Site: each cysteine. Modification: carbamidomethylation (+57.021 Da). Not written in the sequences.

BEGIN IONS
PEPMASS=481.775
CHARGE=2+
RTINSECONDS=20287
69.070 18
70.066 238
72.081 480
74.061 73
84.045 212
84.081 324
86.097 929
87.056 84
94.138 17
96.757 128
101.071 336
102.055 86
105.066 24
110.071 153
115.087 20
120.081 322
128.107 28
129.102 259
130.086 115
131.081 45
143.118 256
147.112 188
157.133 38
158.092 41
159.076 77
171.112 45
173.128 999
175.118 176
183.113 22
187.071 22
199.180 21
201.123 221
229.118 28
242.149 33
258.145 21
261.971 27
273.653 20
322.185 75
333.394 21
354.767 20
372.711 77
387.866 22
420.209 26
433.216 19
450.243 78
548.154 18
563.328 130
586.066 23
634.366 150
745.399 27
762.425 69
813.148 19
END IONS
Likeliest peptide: SLQALQFR
Certainty: 99%
Alternatives: none in contention
Modified residues: none
Monoisotopic mass: 961.5345 Da
From protein: Uncharacterized protein (TRIADDRAFT_60038, B3S747)
Position in protein: 156-163
Observed mass: 961.535 Da
Order not shown by the fragments: S1-L2
Matched peaks: 175.118 (y(1)), 322.185 (y(2)), 450.243 (y(3)), 563.328 (y(4)), 634.366 (y(5)), 762.425 (y(6)), 201.123 (b(2)), 158.092 (y(1)-NH3), 433.216 (y(3)-NH3), 273.653 (y(4)-NH3++), 745.399 (y(6)-NH3), 183.113 (b(2)-H2O), 173.128 (a(2)), 242.149 (internal-LQ), 84.045 (imm(Q-NH3)), 86.097 (imm(L/I)), 101.071 (imm(Q)), 120.081 (imm(F))

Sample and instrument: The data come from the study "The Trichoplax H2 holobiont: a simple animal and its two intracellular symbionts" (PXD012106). The biological material was derived from Trichoplax sp. H2. Sample conditions: material: whole animals. Enzyme used for proteolysis: trypsin. The mass spectrometer used was Q Exactive, with HCD as the fragmentation method.